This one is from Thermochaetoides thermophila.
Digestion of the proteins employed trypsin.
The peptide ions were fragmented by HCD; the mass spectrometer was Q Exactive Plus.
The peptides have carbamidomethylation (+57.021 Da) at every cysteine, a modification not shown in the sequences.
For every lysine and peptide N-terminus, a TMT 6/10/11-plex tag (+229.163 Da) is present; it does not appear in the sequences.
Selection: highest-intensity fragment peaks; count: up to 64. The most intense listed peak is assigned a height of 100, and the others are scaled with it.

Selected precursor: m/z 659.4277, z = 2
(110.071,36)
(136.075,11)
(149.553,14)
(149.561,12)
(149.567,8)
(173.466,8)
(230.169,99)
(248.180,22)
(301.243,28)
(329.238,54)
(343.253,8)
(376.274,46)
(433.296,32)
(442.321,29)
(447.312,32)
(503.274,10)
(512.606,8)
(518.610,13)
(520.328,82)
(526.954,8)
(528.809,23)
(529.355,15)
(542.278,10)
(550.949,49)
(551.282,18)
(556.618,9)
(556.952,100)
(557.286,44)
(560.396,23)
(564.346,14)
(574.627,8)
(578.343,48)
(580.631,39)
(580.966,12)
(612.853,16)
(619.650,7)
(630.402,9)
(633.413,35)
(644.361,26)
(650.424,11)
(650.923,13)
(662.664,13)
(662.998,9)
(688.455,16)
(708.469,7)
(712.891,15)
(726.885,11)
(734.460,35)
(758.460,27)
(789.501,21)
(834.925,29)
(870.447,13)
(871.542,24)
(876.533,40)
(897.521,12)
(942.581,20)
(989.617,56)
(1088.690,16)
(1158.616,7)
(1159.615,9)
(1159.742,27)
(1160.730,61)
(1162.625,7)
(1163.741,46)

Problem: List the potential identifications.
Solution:
1. VLSTQLAK	99%

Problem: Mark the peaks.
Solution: 376.27 (y1), 447.31 (y2), 560.40 (y3), 688.46 (y4), 789.50 (y5), 876.53 (y6), 989.62 (y7), 329.24 (b1), 442.32 (b2), 529.36 (b3), 630.40 (b4), 758.46 (b5), 871.54 (b6), 942.58 (b7), 301.24 (a1), 650.42 (parent-H2O++), 230.17 (cleaved tag), 650.92 (parent-H2O++ M+1)

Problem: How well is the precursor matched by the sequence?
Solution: The m/z should be 659.4289 in theory, so the error is -1.9 ppm.

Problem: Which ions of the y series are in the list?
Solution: y1, y2, y3, y4, y5, y6 and y7.

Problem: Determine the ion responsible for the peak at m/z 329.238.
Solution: The ion observed at m/z 329.238 is b1. It represents the first residue (V), charge 1+.

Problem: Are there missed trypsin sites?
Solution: None present.